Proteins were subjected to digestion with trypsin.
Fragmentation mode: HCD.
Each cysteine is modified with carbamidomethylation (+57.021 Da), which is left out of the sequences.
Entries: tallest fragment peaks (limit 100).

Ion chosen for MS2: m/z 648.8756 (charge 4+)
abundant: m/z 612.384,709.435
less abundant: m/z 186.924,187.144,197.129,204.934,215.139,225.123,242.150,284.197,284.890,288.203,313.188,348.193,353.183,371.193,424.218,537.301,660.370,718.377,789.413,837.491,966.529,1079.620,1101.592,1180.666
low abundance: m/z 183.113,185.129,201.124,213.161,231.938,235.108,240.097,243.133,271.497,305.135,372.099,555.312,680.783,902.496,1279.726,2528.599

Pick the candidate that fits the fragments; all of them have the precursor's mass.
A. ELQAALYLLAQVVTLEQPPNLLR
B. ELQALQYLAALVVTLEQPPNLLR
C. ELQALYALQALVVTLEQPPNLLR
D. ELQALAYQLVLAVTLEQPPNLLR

Answer: C, ELQALYALQALVVTLEQPPNLLR. Count of matched b and y ions: 12 for A, 12 for B, 15 for C and 12 for D.

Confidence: near certain
Annotated peaks: 183.113 int. VT-H2O, 185.129 int. AL, 201.124 int. VT, 213.161 int. LV, 215.139 a2, 225.123 b2-H2O, 235.108 int. YA, 242.150 int. LQ, 243.133 b2, 284.197 int. ALV, 288.203 y2, 313.188 int. LQA, 348.193 int. ALY, 353.183 b3-H2O, 371.193 b3, 424.218 b4-H2O, 537.301 b5-H2O, 555.312 b5, 612.384 y5, 709.435 y6, 718.377 b6, 789.413 b7, 837.491 y7, 902.496 b8, 966.529 y8, 1079.620 y9, 1101.592 b10, 1180.666 y10, 1279.726 y11